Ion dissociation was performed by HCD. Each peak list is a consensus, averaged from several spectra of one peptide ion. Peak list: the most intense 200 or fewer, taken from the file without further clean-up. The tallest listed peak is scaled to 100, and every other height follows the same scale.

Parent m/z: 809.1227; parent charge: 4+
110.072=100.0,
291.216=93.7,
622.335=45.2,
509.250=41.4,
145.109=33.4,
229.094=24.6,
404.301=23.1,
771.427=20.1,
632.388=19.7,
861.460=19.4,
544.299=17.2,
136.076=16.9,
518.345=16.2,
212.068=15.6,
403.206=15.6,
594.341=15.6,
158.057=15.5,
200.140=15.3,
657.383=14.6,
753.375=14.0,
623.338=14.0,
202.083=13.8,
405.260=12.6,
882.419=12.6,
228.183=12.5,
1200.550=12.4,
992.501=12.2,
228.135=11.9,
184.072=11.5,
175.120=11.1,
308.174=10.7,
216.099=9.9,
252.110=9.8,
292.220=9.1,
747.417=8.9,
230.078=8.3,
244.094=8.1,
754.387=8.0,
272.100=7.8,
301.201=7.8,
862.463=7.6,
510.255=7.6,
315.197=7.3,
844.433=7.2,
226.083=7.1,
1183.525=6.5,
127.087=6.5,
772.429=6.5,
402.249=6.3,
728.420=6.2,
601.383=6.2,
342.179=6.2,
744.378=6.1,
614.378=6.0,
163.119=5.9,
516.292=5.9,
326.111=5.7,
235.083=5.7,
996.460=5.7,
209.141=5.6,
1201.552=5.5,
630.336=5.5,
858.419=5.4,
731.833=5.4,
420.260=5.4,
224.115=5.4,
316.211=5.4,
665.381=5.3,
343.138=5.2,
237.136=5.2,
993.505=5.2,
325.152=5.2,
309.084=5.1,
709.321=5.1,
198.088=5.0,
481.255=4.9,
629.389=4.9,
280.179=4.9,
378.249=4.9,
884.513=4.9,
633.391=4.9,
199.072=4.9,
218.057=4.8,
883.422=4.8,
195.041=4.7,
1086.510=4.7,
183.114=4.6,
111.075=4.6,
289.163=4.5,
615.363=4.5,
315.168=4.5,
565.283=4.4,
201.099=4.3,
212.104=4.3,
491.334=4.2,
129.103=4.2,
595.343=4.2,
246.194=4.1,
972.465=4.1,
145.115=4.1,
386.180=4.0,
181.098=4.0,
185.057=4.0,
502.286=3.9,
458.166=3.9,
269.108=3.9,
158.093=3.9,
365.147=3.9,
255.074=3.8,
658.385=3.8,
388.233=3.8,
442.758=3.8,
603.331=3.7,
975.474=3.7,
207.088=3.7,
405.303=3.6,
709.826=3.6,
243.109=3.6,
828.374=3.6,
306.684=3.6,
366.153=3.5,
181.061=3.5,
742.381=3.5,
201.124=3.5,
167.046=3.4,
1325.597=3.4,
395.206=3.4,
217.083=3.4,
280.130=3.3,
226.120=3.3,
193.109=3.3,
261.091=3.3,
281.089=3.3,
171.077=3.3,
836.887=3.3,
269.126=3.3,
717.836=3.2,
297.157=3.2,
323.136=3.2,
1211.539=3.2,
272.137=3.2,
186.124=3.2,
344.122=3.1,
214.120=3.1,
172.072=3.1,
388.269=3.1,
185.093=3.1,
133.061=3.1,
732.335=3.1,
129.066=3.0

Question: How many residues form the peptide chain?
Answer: The peptide has 25 residues.

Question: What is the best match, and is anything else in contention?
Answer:
  [+144.1021]-YSNIMENTNNHVNNNSNHMNDNNIK[+144.1021] (confidence 99%)

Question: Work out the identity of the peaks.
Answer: 110.07 imm(H), 291.22 y1, 622.34 b4, 509.25 b3, 145.11 whole tag, 229.09 int NN, 404.30 y2, 632.39 y4, 861.46 y6, 136.08 imm(Y), 518.35 y3, 594.34 a4, 200.14 int NI-CO, 753.38 b5, 623.34 b4 isotope, 202.08 int SN, 882.42 b6, 992.50 y7, 228.14 int NI, 184.07 int SN-H2O, 308.17 b1, 216.10 int NT, 252.11 int NH, 292.22 y1 isotope, 747.42 y5, 230.08 int ND, 244.09 int EN, 754.39 b5 isotope, 862.46 y6 isotope, 510.26 b3 isotope, 844.43 y6-NH3, 226.08 int EN-H2O, 342.18 int NNI, 614.38 y4-H2O, 996.46 b7, 209.14 int HV-CO, 731.83 b11++, 224.12 int NH-CO, 343.14 int NNN, 237.14 int HV, 993.51 y7 isotope, 198.09 int NT-H2O, 481.26 a3, 280.18 a1, 633.39 y4 isotope, 883.42 b6 isotope, 111.08 imm(H) isotope, 615.36 y4-NH3, 315.17 int SNI, 565.28 y8++, 201.10 int NN-CO, 595.34 a4 isotope, 458.17 int NDNN, 269.11 int HM, 975.47 y7-NH3, 405.30 y2 isotope, 828.37 y13-NH3++, 366.15 int NNH, 1325.60 b10, 395.21 b2, 261.09 int ME, 836.89 y13++, 297.16 int SNI-H2O, 186.12 int VN-CO, 344.12 int NDN, 214.12 int VN, 732.34 y24++++